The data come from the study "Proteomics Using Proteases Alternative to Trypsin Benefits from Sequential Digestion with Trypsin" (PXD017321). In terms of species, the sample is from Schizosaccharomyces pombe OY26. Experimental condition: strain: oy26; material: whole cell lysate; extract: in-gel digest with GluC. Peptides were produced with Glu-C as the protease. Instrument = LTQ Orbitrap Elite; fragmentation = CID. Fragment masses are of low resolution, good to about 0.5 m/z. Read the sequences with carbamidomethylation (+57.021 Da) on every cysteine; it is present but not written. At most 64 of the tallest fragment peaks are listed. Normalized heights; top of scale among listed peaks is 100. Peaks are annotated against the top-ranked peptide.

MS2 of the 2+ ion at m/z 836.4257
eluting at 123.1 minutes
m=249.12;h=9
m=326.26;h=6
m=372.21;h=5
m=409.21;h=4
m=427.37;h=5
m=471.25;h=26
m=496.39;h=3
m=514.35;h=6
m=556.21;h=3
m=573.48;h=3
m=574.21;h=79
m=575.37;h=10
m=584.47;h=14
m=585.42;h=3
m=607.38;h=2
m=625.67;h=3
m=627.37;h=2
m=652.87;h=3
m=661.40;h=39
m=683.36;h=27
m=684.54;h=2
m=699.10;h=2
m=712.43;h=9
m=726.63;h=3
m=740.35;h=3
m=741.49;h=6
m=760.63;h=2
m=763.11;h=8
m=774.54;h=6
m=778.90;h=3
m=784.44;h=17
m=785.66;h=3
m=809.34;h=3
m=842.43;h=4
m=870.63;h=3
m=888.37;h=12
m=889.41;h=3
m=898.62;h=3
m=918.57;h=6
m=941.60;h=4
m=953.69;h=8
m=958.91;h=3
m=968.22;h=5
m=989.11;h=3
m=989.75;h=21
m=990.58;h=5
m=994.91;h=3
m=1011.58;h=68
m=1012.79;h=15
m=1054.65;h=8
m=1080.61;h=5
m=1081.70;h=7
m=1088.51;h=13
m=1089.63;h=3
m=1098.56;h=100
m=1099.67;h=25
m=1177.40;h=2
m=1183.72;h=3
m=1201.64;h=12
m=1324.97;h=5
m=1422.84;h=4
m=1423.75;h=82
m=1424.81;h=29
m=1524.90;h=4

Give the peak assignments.
y2 at 249.12 | y5 at 574.21 | y6 at 661.40 | y7 at 774.54 | y8 at 888.37 | y10 at 1088.51 | y11 at 1201.64 | b3 at 372.21 | b4 at 471.25 | b5 at 584.47 | b6 at 683.36 | b7 at 784.44 | b8 at 898.62 | b9 at 1011.58 | b10 at 1098.56 | b13 at 1423.75 | y11-H2O at 1183.72 | b10-H2O at 1080.61 | b10-NH3 at 1081.70 | y5 isotope at 575.37 | b5 isotope at 585.42 | b6 isotope at 684.54 | y8 isotope at 889.41 | y10 isotope at 1089.63 | b10 isotope at 1099.67 | b13 isotope at 1424.81

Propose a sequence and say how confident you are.
(+42.01)-SNQVIVTNISPEVTE, 0.99